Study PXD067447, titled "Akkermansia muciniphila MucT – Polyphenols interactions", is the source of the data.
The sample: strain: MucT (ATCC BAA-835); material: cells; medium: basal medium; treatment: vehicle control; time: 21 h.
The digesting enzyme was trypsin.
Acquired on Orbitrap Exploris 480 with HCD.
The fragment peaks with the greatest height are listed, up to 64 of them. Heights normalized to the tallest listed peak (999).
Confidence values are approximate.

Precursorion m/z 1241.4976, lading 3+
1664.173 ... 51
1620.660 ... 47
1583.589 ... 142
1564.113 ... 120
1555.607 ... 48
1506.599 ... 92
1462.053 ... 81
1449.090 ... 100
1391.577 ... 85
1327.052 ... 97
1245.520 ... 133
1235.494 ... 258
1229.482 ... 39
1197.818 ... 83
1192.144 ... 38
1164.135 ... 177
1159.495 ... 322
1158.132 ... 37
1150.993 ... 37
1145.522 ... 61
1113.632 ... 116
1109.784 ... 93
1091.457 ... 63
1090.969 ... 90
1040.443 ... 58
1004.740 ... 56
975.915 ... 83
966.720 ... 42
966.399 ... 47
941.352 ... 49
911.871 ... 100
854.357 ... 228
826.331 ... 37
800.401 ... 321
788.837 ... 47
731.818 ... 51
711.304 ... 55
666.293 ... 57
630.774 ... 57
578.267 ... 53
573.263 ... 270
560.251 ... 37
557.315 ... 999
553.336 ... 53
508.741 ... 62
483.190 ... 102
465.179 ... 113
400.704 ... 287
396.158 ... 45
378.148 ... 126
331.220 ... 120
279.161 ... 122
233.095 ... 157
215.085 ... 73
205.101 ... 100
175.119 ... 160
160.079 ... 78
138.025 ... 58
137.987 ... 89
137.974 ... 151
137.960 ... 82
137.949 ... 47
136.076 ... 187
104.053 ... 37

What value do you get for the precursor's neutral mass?
M = (m/z − 1.00728) × 3 = 3721.471 Da.

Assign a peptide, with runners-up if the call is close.
MTYSLDDDEYGDHTEKDMNMADETDGADPERR [0.99]

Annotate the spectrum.
104.053	immonium M
136.076	immonium Y
175.119	y1
205.101	a2
215.085	b2-18
233.095	b2
279.161	y4^2
331.220	y2
378.148	b3-18
396.158	b3
400.704	y7^2
465.179	b4-18
483.190	b4
508.741	y9^2
557.315	y4
573.263	y10^2
578.267	b5-18
630.774	y11^2
666.293	y12^2
711.304	b6
731.818	y13^2
788.837	y14^2
800.401	y7
826.331	b7
854.357	y15^2
911.871	y16^2
941.352	b8
975.915	y17^2
1040.443	y18^2
1090.969	y19^2
1109.784	y29^3
1145.522	y10
1150.993	y20-17^2
1159.495	y20^2
1164.135	y30^3
1197.818	y31^3
1235.494	precursor-18^3
1245.520	y22^2
1327.052	y23^2
1391.577	y24^2
1449.090	y25^2
1462.053	b25^2
1506.599	y26^2
1555.607	y27-17^2
1564.113	y27^2
1583.589	b28^2
1620.660	y28^2
1664.173	y29^2